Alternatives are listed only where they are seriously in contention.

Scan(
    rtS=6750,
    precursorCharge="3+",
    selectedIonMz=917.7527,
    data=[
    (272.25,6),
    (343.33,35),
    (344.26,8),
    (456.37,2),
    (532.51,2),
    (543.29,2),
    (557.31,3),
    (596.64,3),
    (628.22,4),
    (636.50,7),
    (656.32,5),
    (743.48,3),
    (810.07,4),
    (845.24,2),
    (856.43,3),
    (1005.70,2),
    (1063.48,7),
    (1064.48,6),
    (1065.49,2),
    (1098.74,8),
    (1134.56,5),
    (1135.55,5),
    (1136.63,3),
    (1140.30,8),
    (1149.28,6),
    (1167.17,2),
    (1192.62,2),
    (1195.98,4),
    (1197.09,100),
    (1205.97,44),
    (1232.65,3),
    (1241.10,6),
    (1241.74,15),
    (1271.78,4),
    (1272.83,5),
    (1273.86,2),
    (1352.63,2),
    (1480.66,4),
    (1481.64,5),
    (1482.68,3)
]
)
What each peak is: y2+ = 272.25; y3+ = 343.33; y5+ = 557.31; y7+ = 743.48; y8+ = 856.43; y12+ = 1271.78; y12++ = 636.50; y16++ = 845.24; y22++ = 1197.09; b7+ = 1063.48; b8+ = 1134.56; b11+ = 1480.66; b7+ isotope = 1064.48
ID: [TMT6plex]-EDIC[Carbamidomethyl]C[Carbamidomethyl]GVAGC[Carbamidomethyl]EPC[Carbamidomethyl]SALDATIAPR (prob. 99%)
Monoisotopic mass: 2750.2335 Da
Bond coverage: 9 of 22
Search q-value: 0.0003
Source protein: Exosome complex exonuclease RRP44 (PAPYR_4419, A0ABQ8ULG3)
Organism: Paratrimastix pyriformis
Observed mass: 2750.236 Da
Order not shown by the fragments: D2-V7, G9-E11, P12-A15, D17-A18, T19-I20, P22-R23

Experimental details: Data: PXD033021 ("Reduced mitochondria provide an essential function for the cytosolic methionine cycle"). Origin (species): Paratrimastix pyriformis. Experimental condition: material: cells; tmt channels: differential centrifugation subcellular fractions (LOPIT). The enzyme used for digestion was trypsin. Instrument and fragmentation method: Orbitrap Fusion, CID. Expect fragment mass errors of up to 0.5 m/z.